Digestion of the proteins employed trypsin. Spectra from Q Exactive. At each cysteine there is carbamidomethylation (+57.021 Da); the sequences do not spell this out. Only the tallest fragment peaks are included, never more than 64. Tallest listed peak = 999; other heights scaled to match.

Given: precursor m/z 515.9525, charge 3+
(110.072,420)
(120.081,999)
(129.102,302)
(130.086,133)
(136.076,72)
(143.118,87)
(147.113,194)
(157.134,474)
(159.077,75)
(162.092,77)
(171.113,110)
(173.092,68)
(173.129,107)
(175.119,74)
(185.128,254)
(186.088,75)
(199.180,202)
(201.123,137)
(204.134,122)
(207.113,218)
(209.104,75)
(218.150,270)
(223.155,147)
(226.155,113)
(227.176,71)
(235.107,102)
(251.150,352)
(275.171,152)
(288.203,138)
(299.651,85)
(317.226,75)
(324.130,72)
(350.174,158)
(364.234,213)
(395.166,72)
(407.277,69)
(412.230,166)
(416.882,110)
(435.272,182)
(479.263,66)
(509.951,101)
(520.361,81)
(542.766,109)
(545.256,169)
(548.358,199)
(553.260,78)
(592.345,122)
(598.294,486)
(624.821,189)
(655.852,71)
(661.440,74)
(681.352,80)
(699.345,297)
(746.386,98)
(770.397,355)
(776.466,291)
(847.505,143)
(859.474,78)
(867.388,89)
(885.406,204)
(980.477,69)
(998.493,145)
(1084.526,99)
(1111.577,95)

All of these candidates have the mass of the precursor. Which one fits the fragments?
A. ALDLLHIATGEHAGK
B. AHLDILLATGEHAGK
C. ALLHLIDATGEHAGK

C, sequence ALLHLIDATGEHAGK. The matched b and y ions number 12 for A, 11 for B and 18 for C.

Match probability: 99%
Annotation:
147.113: y1
204.134: y2
275.171: y3
412.230: y4
598.294: y6
299.651: y6²⁺
699.345: y7
350.174: y7²⁺
885.406: y9
998.493: y10
1111.577: y11
624.821: y12²⁺
416.882: y12³⁺
185.128: b2
435.272: b4
548.358: b5
661.440: b6
776.466: b7
847.505: b8
129.102: y1-H2O
130.086: y1-NH3
867.388: y9-H2O
980.477: y10-H2O
157.134: a2
407.277: a4
520.361: a5
509.951: precursor-H2O³⁺
159.077: internal-TG
173.092: internal-AT
199.180: internal-LL-CO
209.104: internal-HA
223.155: internal-LH-CO
227.176: internal-LL
251.150: internal-LH
324.130: internal-GEH
364.234: internal-LLH
395.166: internal-GEHA
479.263: internal-HLID
110.072: imm. H